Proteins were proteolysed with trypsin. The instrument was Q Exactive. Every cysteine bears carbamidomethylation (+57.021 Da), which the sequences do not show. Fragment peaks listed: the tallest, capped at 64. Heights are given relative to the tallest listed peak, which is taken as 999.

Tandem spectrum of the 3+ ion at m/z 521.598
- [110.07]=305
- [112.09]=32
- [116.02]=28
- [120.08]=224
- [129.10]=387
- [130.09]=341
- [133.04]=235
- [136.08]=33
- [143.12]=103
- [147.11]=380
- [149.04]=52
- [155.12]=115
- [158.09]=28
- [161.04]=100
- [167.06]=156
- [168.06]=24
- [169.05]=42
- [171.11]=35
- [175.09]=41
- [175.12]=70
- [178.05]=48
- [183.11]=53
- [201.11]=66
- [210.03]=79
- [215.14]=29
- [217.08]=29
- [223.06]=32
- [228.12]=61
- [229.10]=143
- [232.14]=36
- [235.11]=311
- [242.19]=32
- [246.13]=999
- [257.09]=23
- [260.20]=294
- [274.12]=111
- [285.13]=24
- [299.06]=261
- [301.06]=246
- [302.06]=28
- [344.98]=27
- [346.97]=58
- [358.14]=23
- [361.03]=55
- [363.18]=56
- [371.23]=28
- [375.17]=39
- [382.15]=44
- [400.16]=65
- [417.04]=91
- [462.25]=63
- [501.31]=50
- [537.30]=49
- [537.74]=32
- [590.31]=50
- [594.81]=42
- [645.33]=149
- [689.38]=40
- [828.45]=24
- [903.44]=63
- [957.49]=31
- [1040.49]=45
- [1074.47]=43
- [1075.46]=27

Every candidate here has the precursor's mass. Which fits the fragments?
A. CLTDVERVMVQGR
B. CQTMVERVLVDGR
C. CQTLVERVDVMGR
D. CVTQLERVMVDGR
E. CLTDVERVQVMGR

E. Matches (b and y ions) = 9 for A, 2 for B, 4 for C, 2 for D and 11 for E.

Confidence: 0.99
What each peak is:
112.09,imm R-NH3
133.04,a1
158.09,y1-NH3
175.12,y1
232.14,y2
246.13,a2
274.12,b2
363.18,y3
375.17,b3
462.25,y4
537.30,y9++
590.31,y5
594.81,y10++
645.33,y11++
689.38,y6
828.45,y7-NH3
957.49,y8-NH3